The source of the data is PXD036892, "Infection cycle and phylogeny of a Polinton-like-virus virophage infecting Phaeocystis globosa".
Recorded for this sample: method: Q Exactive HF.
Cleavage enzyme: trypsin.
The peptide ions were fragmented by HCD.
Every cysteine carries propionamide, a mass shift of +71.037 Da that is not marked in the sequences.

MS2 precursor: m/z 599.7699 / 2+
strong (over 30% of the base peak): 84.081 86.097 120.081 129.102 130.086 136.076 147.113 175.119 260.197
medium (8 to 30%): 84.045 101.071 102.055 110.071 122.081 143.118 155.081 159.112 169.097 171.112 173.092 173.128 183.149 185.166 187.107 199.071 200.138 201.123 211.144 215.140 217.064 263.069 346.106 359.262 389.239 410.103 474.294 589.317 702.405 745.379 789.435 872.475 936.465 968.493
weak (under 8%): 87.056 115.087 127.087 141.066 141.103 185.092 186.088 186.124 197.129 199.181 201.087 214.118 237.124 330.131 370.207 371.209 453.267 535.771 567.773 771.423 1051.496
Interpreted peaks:
147.113: y1 +K
260.197: y2 +I
359.262: y3 +V
474.294: y4 +D
589.317: y5 +D
702.405: y6 +L
789.435: y7 +S
936.465: y8 +M(+15.99)
1051.496: y9 +D
263.069: b2 +M(+15.99)D
410.103: b3 +M(+15.99)
129.102: y1-18
130.086: y1-17
771.423: y7-18
872.475: y8-64
199.071: b2-64
346.106: b3-64
567.773: precursor-64^2+
330.131: internal DDV
84.081: imm K-17
86.097: imm L/I
Peptide call: M(+15.99)DM(+15.99)SLDDVIK, probability 0.99
Modified residues: oxidation on M1 and oxidation on M3
Calculated mass: 1197.5257 Da
Mass error: -0.4 ppm
Intensity explained: 53%
Backbone bonds with an ion: 9 of 9
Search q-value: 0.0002
Measured neutral mass: 1197.525 Da
Order not fixed by the main ion series: none